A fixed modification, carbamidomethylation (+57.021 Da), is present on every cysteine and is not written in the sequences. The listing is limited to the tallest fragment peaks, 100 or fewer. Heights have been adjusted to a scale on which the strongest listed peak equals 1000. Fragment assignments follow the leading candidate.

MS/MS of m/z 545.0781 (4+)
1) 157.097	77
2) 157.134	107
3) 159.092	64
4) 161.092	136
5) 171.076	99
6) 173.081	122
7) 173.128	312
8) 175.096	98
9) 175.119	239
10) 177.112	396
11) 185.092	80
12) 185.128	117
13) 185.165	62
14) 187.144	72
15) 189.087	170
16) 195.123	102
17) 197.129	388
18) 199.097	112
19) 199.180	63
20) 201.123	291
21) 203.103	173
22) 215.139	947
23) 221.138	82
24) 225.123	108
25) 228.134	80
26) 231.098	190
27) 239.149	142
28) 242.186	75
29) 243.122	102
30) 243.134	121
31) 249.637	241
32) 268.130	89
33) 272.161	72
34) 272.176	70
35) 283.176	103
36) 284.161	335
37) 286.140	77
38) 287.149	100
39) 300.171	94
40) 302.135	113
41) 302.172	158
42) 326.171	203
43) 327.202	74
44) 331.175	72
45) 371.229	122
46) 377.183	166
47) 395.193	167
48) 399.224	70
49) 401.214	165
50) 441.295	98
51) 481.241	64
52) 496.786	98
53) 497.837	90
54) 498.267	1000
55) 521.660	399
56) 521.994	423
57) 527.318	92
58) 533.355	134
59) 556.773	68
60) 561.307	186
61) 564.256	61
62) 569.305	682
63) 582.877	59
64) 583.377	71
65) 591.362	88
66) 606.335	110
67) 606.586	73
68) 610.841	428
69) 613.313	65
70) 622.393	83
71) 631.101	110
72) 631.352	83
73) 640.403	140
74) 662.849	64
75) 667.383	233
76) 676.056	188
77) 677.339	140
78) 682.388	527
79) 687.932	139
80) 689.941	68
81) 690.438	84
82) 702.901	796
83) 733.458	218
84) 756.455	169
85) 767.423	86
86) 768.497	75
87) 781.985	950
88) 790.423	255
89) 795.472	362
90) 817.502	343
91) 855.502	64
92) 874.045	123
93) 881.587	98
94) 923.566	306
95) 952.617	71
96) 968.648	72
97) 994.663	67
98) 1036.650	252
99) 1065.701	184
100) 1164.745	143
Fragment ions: y1 at 175.12 | y3 at 401.21 | y4 at 498.27 | y4 2+ at 249.64 | y5 at 569.31 | y6 at 682.39 | y7 at 795.47 | y8 at 923.57 | y9 at 1036.65 | y10 at 1164.75 | y10 2+ at 582.88 | y12 2+ at 689.94 | y13 2+ at 733.46 | y14 2+ at 781.99 | y14 3+ at 521.66 | y15 2+ at 817.50 | y16 2+ at 874.05 | b2 at 243.13 | y4-NH3 at 481.24 | b2-H2O at 225.12 | b3-H2O at 326.17 | a2 at 215.14 | internal-PS-CO at 157.10 | internal-LA-CO at 157.13 | internal-TS-CO at 161.09 | internal-TS-H2O at 171.08 | internal-SL-CO at 173.13 | internal-PS at 185.09 | internal-LA at 185.13 | internal-TS at 189.09 | internal-SL at 201.12 | internal-IK at 242.19 | internal-PST-H2O at 268.13 | internal-SLA at 272.16 | internal-ITS-H2O at 284.16 | internal-PST at 286.14 | internal-ITS at 302.17 | internal-APPE at 395.19 | internal-PSTI at 399.22 | internal-PSTIK at 527.32 | internal-PSTIKI at 640.40 | y14 3+ isotope at 521.99 | y10 2+ isotope at 583.38 | y12 2+ isotope at 690.44
First choice: EITSLAPSTIKIKIIAPPER
Est. probability: 0.99
Alternative assignments: none
Mods: none
Molecular formula: C99H173N25O29
Mass error: +0.1 ppm
Bond coverage: 15 of 19
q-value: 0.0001
Neutral mass: 2176.283 Da
Order not shown by the fragments: E1-I2, T3-S4, T9-I10, P18-E19

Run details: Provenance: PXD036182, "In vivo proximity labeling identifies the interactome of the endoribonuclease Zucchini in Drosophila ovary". The sample material stems from Drosophila melanogaster. Conditions of this sample: material: ovary; genotype: transgenic Zucchini-TurboID; treatment: bait: Zucchini-TurboID; extract: streptavidin-enriched biotinylated peptides. Cleaved with trypsin. Note that the data were acquired on Orbitrap Eclipse with HCD fragmentation.